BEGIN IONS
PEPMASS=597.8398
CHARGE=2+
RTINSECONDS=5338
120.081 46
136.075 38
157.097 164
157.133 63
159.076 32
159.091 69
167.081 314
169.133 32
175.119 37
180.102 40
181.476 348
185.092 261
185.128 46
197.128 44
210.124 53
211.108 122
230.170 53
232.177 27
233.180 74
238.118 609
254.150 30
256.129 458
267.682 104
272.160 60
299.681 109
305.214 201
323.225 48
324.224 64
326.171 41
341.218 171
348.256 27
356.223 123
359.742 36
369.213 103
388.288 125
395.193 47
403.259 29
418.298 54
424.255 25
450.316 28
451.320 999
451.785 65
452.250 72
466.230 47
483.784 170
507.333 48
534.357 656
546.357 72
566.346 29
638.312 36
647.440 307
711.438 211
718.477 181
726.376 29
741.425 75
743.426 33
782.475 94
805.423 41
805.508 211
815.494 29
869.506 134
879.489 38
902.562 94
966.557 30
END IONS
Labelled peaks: y(1) (451.320); y(3) (711.438); y(4) (782.475); y(5) (869.506); y(6) (966.557); y(6)++ (483.784); b(3) (326.171); y(2)-CH4SO (534.357); y(3)-CH4SO (647.440); y(4)-CH4SO (718.477); y(5)-CH4SO (805.508); y(6)-CH4SO (902.562); y(6)-CH4SO++ (451.785); b(2)-H2O (211.108); b(4)-H2O (395.193); b(5)-H2O (466.230); int(PSA-H2O) (238.118); int(SAL-H2O) (254.150); int(PSA) (256.129); int(SAL) (272.160); int(PSAL) (369.213); intact tag (305.214)
First choice: [Acetyl]-SVPSALM[Oxidation]K[TMTpro]
Probability correct: 99%
Mods: acetylation on the N-terminus, oxidation on M7 and a TMTpro tag on K8
Chemical formula: C46[13C]7H92N10[15N]2O16S
Calculated mass: 1193.6651 Da
Intensity explained: 60%
Cleavages seen: 5 of 7
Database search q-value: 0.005
Observed mass: 1193.665 Da
Residues the ladder does not order: S1-V2, L6-M7

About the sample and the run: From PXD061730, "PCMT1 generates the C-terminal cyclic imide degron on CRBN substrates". Species in the dataset: Homo sapiens and Mus musculus. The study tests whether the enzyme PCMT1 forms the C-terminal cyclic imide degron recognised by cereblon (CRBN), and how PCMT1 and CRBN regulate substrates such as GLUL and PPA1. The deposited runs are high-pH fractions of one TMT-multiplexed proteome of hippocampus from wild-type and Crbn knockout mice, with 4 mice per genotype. Proteins were cut into peptides with trypsin. Acquired on Orbitrap Eclipse with HCD.